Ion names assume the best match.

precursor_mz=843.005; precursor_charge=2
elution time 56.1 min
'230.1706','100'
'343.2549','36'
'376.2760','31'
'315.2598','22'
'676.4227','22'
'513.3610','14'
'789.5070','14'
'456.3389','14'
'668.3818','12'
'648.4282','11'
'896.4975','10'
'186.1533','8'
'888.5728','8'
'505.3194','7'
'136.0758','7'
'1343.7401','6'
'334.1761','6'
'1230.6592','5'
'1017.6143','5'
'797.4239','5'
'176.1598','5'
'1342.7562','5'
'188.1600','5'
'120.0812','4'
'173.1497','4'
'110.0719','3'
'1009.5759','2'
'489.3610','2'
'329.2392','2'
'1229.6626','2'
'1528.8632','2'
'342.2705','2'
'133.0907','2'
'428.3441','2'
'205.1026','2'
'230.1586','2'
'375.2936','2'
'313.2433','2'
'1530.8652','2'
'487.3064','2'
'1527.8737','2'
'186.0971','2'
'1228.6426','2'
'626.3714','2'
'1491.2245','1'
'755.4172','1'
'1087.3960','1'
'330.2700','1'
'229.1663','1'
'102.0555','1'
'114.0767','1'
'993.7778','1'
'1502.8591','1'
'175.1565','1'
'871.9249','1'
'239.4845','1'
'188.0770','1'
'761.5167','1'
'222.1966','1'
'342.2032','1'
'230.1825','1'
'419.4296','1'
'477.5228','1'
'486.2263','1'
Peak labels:
376.2760  y_1 +K(tmt)
505.3194  y_2 +Q(deam)
668.3818  y_3 +Y
797.4239  y_4 +E
896.4975  y_5 +V
1009.5759  y_6 +I
1229.6626  y_8 +GY
1342.7562  y_9 +L
343.2549  b_1 +(tmt)-I
456.3389  b_2 +L
513.3610  b_3 +G
676.4227  b_4 +Y
789.5070  b_5 +I
888.5728  b_6 +V
1017.6143  b_7 +E
487.3064  y_2-H2O
315.2598  a_1
428.3441  a_2
648.4282  a_4
761.5167  a_5
334.1761  LGY internal
342.2032  IVE internal
102.0555  immonium E
136.0758  immonium Y
230.1706  intact tag
First choice: (tmt)-ILGYIVEYQ(deam)K(tmt)
Probability: 0.99
Molecular formula: C75[13C]8H131N13[15N]2O21
Monoisotopic mass: 1683.9853 Da
Bond coverage: 9 of 9
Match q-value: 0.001
Protein: Titin (Ttn, A2ASS6)
Position in protein: 18933-18942
Organism: Mus musculus
Precursor neutral mass: 1683.995 Da

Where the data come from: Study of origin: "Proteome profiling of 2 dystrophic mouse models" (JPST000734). Sample source (organism): Mus musculus. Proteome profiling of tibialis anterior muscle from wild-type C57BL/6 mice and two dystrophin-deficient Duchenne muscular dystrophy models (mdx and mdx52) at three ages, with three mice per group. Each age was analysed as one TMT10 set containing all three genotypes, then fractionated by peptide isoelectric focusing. Peptides were produced with trypsin as the protease. Acquisition details: instrument Q Exactive, fragmentation HCD.